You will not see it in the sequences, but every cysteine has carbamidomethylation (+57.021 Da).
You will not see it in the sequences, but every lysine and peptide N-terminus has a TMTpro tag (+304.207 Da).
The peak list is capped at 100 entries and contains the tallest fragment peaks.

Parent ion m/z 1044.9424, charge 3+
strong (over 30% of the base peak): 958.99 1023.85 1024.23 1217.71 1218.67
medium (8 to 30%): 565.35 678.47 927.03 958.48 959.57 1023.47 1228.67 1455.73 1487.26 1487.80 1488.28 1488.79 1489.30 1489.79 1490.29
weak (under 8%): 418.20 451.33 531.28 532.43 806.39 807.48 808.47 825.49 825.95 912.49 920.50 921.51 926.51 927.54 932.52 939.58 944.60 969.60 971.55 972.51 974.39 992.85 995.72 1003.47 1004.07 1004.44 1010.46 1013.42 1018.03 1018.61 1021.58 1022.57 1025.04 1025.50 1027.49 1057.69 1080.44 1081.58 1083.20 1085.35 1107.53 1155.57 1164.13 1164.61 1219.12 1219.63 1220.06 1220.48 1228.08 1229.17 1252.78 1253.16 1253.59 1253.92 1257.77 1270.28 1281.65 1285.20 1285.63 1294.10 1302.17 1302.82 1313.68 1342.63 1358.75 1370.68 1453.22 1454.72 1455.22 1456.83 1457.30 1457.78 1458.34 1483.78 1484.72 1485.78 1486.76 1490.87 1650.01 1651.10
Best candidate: LIM[+15.9949]QYASENIKPVTLELGGK (prob. 0.99)
Mods: oxidation on M3
Chemical formula: C123[13C]21H241N27[15N]6O40S
Calculated mass: 3131.8086 Da
Precursor mass error: -1.0 ppm
Share of listed intensity explained: 22%
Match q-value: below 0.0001
Measured neutral mass: 3131.805 Da
Fragment matches: b1+ = 418.20, y1+ = 451.33, b2+ = 531.28, y3+ = 565.35, y4+ or b3+ = 678.47, b4+ = 806.39, y5+ = 807.48, y5+ isotope = 808.47, y10++ = 825.49, y6+ = 920.50, y6+ isotope = 921.51, b11++ = 958.99, b5+ = 969.60, y7+ = 1021.58, b6-H2O+ = 1022.57, b6-NH3+ = 1023.47, y9+ = 1217.71, b9+ = 1370.68, b10+ = 1483.78, y10+ = 1650.01, y10+ isotope = 1651.10

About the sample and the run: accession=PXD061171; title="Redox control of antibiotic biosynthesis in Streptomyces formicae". The biological source of the sample is Streptomyces formicae. The sample: material: whole-cell biomass; medium: SFM agar; time: 5 days growth. The sample was digested using trypsin. Peptides were fragmented with CID and the spectra were recorded on Orbitrap Eclipse. The fragment scans are low resolution (about ±0.5 m/z).